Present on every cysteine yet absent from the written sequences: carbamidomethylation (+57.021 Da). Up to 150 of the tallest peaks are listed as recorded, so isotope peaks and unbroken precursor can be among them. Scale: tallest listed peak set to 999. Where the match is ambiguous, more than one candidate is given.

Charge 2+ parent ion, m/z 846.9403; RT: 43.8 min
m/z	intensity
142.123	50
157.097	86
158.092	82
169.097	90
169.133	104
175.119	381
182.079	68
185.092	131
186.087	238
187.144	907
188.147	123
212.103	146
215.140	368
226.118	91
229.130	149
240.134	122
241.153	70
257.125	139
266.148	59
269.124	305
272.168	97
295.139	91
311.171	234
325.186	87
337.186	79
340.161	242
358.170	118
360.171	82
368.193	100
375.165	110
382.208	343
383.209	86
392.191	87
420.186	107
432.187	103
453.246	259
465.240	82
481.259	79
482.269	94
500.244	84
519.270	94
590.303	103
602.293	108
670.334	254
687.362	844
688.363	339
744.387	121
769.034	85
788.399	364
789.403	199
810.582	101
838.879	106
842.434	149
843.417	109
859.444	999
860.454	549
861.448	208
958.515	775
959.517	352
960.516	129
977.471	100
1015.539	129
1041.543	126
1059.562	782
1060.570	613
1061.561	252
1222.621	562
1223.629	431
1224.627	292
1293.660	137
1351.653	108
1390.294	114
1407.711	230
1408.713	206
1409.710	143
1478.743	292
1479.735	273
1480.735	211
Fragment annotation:
  158.092 y1-NH3
  169.097 int(PA)
  175.119 y1
  186.087 int(AGG)
  187.144 a2
  188.147 a2 M+1
  215.140 b2
  240.134 int(PAA)
  257.125 int(AGGA)
  311.171 int(PAAA)
  325.186 b4-H2O
  360.171 y3-NH3
  382.208 b5-H2O
  383.209 b5-H2O M+1
  453.246 b6-H2O
  519.270 y5
  590.303 y6
  670.334 y7-NH3
  687.362 y7
  688.363 y7 M+1
  788.399 y8
  789.403 y8 M+1
  859.444 y9
  860.454 y9 M+1
  958.515 y10
  959.517 y10 M+1
  960.516 y10 M+2
  1041.543 y11-H2O
  1059.562 y11
  1060.570 y11 M+1
  1222.621 y12
  1223.629 y12 M+1
  1224.627 y12 M+2
  1293.660 y13
  1407.711 y15
  1408.713 y15 M+1
  1409.710 y15 M+2
  1478.743 y16
  1479.735 y16 M+1
  1480.735 y16 M+2
Peptide: TIAGGAYTVATPAAAAMR 99%
Calculated mass: 1691.8665 Da | Error: -0.3 ppm | Intensity explained: 74% | Bond coverage: 12 of 17 | Organism: Madurella mycetomatis | Measured neutral mass: 1691.866 Da | Stretches of unproven order: T1-I2, A14-M17

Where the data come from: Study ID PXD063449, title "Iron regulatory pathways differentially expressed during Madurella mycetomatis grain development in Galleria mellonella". In terms of species, the sample is from Madurella mycetomatis. Conditions of this sample: strain: MM55; material: mycelia; treatment: iron limitation; time: 7 days; medium: iron-deplete yeast nitrogen base with glucose and glutamine, pH 6.5; extract: SDS lysate, FASP tryptic digest. The peptides come from proteins digested with trypsin. How were the spectra acquired? On Q Exactive, using HCD.